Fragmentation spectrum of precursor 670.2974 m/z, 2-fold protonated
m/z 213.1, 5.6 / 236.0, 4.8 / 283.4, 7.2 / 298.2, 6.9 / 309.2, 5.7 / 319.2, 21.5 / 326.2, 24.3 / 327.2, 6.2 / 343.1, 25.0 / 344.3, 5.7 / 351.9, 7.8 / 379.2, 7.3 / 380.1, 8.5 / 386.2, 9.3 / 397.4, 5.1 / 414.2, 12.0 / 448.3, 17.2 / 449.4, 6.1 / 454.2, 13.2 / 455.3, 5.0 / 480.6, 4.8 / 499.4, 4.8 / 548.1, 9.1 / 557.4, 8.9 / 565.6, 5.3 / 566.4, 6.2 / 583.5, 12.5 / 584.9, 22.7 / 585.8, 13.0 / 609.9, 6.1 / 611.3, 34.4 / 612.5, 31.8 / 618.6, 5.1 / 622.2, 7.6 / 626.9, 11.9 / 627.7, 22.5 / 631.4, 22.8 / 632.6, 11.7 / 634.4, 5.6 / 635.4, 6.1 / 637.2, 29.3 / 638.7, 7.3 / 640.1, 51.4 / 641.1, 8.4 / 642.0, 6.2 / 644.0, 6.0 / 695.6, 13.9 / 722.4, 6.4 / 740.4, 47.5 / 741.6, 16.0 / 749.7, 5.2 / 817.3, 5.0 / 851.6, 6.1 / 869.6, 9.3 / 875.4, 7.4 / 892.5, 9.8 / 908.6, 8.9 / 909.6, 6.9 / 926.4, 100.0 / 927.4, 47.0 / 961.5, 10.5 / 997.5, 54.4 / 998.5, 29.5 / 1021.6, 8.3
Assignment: GNK[Carbamyl]AGEEYESGR
Est. probability: 90%
Elemental formula: C53H82N18O23 | Mass error: +0.2 ppm | Matched intensity: 53% | Cleavages seen: 7 of 11 | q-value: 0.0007 | Residues whose order the peaks leave open: G1-N2, G5-E6, S10-R12
Labelled peaks: y3+ (319.2), b3-NH3+ (326.2), b3+ (343.1), a4+ (386.2), b4+ (414.2), y4+ (448.3), y4+ isotope (449.4), b5-NH3+ (454.2), b5-NH3+ isotope (455.3), y9++ (499.4), y10++ (584.9), y5+ (611.3), y6-H2O+ (722.4), y6+ (740.4), b8-NH3+ (875.4), b8+ (892.5), y8+ (926.4), y8+ isotope (927.4), y9+ (997.5), y9+ isotope (998.5), b9+ (1021.6)

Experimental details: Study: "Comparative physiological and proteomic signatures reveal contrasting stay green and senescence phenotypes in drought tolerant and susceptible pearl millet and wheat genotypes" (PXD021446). Organisms in this study: Triticum aestivum and [Pennisetum] glaucum subsp. monodii. Conditions of this sample: extract: total protein, SDS-PAGE pre-fractionated, in-gel tryptic digest. Enzyme used for proteolysis: trypsin. Spectra from LTQ Orbitrap Elite, fragmentation method CID. Fragment tolerance: 0.5 m/z.